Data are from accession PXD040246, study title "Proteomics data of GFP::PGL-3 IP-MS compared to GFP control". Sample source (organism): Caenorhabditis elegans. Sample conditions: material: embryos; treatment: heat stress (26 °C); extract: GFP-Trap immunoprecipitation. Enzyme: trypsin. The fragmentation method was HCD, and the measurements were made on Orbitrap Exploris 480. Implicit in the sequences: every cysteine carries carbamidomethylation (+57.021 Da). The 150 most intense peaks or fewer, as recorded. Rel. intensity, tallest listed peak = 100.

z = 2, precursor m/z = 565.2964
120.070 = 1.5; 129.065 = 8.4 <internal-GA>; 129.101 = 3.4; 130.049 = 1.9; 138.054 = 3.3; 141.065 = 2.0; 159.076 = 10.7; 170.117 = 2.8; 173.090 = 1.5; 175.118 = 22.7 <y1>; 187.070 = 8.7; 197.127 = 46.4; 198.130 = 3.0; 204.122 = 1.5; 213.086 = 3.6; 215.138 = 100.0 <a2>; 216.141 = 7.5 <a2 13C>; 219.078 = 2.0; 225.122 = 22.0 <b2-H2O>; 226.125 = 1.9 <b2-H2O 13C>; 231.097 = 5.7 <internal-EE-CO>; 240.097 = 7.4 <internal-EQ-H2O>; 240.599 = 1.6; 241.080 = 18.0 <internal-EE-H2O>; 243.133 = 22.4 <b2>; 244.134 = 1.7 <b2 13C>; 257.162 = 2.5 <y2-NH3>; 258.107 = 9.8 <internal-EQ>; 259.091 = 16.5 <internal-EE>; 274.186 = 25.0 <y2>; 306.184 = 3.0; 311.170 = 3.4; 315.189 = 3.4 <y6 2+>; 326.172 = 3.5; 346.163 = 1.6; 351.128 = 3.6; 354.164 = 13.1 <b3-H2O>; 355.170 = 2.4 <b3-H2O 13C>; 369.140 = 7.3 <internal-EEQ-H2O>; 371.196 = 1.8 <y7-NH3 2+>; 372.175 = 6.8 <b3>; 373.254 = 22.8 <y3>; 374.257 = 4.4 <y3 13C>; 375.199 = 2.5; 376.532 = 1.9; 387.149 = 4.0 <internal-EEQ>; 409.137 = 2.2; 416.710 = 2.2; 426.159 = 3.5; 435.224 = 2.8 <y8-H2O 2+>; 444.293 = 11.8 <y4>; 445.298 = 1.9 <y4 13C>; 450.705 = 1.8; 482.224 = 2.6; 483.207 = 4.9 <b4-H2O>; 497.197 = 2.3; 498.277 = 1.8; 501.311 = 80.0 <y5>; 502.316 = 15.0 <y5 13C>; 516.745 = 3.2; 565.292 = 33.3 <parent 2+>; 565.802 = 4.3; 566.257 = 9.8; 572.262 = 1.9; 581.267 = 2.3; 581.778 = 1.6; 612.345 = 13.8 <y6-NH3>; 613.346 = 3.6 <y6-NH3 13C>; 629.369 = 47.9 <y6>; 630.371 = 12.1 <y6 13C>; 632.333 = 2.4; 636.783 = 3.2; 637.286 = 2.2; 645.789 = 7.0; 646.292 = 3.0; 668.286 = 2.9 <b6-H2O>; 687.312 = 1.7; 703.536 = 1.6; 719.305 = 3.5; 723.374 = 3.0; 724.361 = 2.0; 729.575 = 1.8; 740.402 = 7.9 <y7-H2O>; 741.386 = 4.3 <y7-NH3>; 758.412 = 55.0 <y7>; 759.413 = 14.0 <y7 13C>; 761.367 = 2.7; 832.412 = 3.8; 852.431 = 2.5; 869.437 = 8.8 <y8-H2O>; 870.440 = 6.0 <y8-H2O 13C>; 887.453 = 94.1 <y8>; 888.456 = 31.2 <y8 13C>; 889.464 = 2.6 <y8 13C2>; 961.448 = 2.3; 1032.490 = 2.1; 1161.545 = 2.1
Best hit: EIEEQGAVVR, 99%
PTMs: none
Error: +0.7 ppm
Share of listed intensity explained: 80%
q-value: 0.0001
Protein match: glutamate--tRNA ligase (ears-1, Q23315)
Order not fixed by the main ion series: E1-I2